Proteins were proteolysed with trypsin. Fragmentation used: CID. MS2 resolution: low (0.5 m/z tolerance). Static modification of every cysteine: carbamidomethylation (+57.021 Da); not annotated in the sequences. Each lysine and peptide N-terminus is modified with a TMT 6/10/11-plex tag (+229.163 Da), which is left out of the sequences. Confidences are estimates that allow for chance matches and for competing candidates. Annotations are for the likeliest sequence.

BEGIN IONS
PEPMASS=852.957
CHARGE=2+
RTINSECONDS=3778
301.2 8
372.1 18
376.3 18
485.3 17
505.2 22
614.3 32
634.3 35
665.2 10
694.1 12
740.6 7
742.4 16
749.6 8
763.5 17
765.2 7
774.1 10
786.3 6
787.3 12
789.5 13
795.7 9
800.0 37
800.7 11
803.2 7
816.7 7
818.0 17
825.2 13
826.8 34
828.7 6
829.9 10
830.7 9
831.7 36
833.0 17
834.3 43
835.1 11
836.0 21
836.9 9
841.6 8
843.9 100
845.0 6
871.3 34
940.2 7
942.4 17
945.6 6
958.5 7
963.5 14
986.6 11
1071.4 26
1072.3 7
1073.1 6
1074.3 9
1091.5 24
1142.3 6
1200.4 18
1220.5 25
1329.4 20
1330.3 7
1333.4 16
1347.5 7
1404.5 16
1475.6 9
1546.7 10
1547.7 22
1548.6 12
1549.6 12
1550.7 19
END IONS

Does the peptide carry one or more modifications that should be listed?
Modifications to report: none.

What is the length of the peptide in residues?
Residues: 11.

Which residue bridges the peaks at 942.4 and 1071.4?
A residue mass of 129.0, that of glutamate (E), matches the observed gap of 129.0.

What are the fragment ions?
301.2 b1; 372.1 b2; 376.3 y1; 485.3 b3; 505.2 y2; 614.3 b4; 634.3 y3; 742.4 b5; 834.3 y5; 843.9 precursor-18^2; 871.3 b6; 942.4 b7; 963.5 y6; 1071.4 b8; 1072.3 b8 iso1; 1091.5 y7; 1200.4 b9; 1220.5 y8; 1329.4 b10; 1330.3 b10 iso1; 1404.5 y10

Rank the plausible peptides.
AALEQEAEEEK
Assignment confidence: almost certain

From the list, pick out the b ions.
b1, b2, b3, b4, b5, b6, b7, b8, b9 and b10.

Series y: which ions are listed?
y1, y2, y3, y5, y6, y7, y8 and y10.